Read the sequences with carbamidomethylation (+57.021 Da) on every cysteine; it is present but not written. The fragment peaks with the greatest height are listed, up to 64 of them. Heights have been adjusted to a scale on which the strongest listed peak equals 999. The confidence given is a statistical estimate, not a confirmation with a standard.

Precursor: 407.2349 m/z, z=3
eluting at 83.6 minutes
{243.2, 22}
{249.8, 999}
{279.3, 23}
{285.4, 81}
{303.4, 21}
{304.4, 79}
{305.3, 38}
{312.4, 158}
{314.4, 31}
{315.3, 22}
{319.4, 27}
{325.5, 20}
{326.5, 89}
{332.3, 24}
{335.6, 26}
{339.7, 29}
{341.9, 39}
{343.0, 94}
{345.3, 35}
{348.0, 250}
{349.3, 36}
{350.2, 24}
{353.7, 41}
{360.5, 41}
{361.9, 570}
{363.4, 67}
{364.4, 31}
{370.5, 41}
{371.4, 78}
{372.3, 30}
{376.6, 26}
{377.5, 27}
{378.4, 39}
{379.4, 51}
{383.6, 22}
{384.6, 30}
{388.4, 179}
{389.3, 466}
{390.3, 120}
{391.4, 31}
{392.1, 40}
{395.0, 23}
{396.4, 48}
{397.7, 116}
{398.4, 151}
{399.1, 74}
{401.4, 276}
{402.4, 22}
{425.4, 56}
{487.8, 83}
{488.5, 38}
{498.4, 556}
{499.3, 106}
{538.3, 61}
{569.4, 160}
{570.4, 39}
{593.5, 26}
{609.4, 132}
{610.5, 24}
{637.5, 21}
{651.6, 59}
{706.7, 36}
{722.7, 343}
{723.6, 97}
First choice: AAVQKAIPMYK [0.60]
Ion assignments: 249.8 (b5 2+); 285.4 (b6 2+); 326.5 (y5 2+); 361.9 (y6 2+); 401.4 (precursor-H2O 3+); 498.4 (b5); 499.3 (b5 iso1); 538.3 (y4); 569.4 (b6); 570.4 (b6 iso1); 722.7 (y6); 723.6 (y6 iso1)

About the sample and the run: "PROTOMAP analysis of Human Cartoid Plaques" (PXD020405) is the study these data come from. The analysed material came from Homo sapiens. The study compares the proteome of ruptured (ulcerated) regions of human carotid atherosclerotic plaques with stable plaque tissue from the same specimens, using the PROTOMAP approach. Sample conditions: material: carotid atherosclerotic plaque tissue; clinical group: carotid atherosclerosis; method: SDS-PAGE in-gel tryptic digest, label-free LC-MS/MS; fraction: gel band 12. Digest: trypsin. Peptides were fragmented with CID. Fragment tolerance: 0.5 m/z.